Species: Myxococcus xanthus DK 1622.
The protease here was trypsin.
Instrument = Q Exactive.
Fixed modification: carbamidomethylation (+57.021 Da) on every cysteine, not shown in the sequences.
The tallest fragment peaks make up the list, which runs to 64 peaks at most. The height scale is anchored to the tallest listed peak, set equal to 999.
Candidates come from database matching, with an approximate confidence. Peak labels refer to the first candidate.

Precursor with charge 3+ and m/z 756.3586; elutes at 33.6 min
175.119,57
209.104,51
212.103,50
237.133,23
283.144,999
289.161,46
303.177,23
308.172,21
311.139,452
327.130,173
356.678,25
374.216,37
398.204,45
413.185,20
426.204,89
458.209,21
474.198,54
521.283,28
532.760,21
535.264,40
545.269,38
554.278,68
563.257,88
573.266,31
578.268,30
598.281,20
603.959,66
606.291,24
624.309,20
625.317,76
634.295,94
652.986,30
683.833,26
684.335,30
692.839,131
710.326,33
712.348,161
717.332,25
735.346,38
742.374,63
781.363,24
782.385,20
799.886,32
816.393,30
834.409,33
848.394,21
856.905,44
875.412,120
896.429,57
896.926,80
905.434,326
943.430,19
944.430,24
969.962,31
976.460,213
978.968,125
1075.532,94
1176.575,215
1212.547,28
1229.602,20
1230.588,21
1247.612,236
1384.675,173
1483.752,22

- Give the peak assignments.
  - y1, 175.119
- int(HA), 209.104
- int(PN), 212.103
- int(VH), 237.133
- a2, 283.144
- y2, 289.161
- int(VHA), 308.172
- b2, 311.139
- int(PND), 327.130
- y6++, 356.678
- b3, 458.209
- int(FPND), 474.198
- y4, 554.278
- int(PNDVH), 563.257
- y16+++, 603.959
- y11++, 624.309
- y5, 625.317
- int(PNDVHA), 634.295
- y17+++, 652.986
- y12-H2O++, 683.833
- y12-H2O++ isotope, 684.335
- y12++, 692.839
- y6, 712.348
- y13++, 742.374
- y14++, 799.886
- b15-H2O++, 848.394
- y15++, 856.905
- y7, 875.412
- y16-H2O++, 896.429
- y16-NH3++, 896.926
- y16++, 905.434
- y17-H2O++, 969.962
- y8, 976.460
- y17++, 978.968
- y9, 1075.532
- y10, 1176.575
- y11-H2O, 1229.602
- y11-NH3, 1230.588
- y11, 1247.612
- y12, 1384.675
- y13, 1483.752

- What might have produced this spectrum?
  - FYFPNDVHATVTYSAQHNR: 99%